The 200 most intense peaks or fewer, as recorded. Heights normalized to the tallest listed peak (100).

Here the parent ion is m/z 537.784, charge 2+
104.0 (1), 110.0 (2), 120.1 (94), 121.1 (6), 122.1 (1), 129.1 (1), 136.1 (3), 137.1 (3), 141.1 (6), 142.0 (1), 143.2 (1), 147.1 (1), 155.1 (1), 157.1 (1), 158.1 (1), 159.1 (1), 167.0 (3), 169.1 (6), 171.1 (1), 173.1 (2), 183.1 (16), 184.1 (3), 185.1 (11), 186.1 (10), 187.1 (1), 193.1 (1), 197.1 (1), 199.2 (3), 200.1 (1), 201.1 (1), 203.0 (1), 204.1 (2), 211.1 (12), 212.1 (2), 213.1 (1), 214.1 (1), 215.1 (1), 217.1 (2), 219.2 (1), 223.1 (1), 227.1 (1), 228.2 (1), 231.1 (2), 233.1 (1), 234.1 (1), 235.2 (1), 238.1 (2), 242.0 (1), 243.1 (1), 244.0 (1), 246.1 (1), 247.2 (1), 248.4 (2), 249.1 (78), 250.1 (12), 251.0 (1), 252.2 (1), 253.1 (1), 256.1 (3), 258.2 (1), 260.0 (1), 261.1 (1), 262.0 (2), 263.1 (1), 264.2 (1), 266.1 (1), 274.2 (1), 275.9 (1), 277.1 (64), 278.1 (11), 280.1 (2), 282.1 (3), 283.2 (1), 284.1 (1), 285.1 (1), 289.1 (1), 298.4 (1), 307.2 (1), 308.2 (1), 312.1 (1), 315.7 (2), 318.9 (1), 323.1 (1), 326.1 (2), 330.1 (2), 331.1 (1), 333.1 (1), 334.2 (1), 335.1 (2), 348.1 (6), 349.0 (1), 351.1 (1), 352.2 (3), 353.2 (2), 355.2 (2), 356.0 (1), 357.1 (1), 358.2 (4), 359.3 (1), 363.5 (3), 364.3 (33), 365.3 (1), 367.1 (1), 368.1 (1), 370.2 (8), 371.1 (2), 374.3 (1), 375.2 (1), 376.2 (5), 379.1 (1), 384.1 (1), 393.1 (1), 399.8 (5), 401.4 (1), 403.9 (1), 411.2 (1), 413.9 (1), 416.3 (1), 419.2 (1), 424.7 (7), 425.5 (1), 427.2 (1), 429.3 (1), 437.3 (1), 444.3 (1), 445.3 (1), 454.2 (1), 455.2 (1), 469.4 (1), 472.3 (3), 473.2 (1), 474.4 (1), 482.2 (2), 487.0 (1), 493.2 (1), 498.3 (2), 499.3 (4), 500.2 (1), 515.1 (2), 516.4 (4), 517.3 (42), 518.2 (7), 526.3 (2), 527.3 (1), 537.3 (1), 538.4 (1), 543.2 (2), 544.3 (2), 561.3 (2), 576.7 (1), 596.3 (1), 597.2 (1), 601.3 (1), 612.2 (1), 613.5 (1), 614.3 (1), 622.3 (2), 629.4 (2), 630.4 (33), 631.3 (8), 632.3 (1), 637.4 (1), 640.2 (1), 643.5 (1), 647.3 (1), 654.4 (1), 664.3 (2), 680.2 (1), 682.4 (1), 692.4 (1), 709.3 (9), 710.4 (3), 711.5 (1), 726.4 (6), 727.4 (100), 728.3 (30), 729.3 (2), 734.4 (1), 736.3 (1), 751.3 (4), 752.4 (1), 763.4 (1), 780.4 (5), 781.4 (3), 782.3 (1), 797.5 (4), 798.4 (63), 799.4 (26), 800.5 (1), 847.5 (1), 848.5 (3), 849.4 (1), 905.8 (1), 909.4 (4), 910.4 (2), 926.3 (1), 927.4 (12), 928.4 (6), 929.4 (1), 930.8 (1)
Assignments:
m/z 185.1: y1
m/z 256.1: y2
m/z 370.2: y3
m/z 517.3: y4
m/z 630.4: y5
m/z 315.7: y5(2+)
m/z 727.4: y6
m/z 364.3: y6(2+)
m/z 798.4: y7
m/z 927.4: y8
m/z 277.1: b2
m/z 348.1: b3
m/z 238.1: y2-H2O
m/z 352.2: y3-H2O
m/z 499.3: y4-H2O
m/z 709.3: y6-H2O
m/z 780.4: y7-H2O
m/z 909.4: y8-H2O
m/z 249.1: a2
m/z 371.1: y3 M+1
m/z 500.2: y4-H2O M+1
m/z 518.2: y4 M+1
m/z 631.3: y5 M+1
m/z 728.3: y6 M+1
m/z 799.4: y7 M+1
m/z 928.4: y8 M+1
Candidate: FEAPLFNAR[Label:13C(6)15N(4)]
Reliability: almost certain, 99%
Modifications: a heavy SILAC label on R9; Calculated monoisotopic mass: 1073.5533 Da; Share of listed intensity explained: 58%; Protein's organism: Homo sapiens; Stretches of unproven order: none

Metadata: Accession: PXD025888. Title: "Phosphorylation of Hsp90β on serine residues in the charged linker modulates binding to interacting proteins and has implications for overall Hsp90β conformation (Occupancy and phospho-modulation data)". Species: Homo sapiens. The instrument was Orbitrap Fusion. Low-resolution MS/MS; allow 0.5 m/z on fragment masses.